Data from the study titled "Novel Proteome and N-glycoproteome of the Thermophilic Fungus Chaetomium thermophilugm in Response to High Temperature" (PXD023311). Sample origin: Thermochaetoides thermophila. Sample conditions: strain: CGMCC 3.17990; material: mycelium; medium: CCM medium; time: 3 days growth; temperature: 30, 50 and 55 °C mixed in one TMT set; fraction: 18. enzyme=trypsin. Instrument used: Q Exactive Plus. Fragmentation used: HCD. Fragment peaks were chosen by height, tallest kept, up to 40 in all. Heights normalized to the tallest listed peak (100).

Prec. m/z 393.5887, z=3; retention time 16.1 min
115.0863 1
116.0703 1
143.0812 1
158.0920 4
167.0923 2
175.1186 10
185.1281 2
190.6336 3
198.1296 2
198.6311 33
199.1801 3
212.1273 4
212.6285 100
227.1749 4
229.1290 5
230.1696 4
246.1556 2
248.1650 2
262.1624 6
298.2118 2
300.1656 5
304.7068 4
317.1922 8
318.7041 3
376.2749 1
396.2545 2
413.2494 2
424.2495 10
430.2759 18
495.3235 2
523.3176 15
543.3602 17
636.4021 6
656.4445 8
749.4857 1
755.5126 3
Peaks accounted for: y1 175.1186, y2 246.1556, y3 317.1922, y4 430.2759, y5 543.3602, y6 656.4445, y7 755.5126, b1 424.2495, b1^2+ 212.6285, b2 523.3176, b2^2+ 262.1624, b3 636.4021, b3^2+ 318.7041, b4 749.4857, y1-17 158.0920, y2-17 229.1290, y3-17 300.1656, y4-17 413.2494, a1 396.2545, a2 495.3235, int AA-28 115.0863, int AA 143.0812, int LA 185.1281, int LI-28 199.1801, int LI 227.1749, int ILA 298.2118, tag ion 230.1696
Proposed sequence: (tmt)-H(cam)VLILAAR [90%]
Mods: a TMT 6/10/11-plex tag on the N-terminus and carbamidomethylation on H1 | Molecular formula: C51[13C]4H96N15[15N]O12 | Monoisotopic mass: 1177.7498 Da | Bonds covered: 7 of 7 | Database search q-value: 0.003 | From protein: 40S ribosomal protein S7 (CTHT_0021240, G0S8C4) | Protein positions: 95-102 | Protein's organism: Chaetomium thermophilum | Order taken from the database: none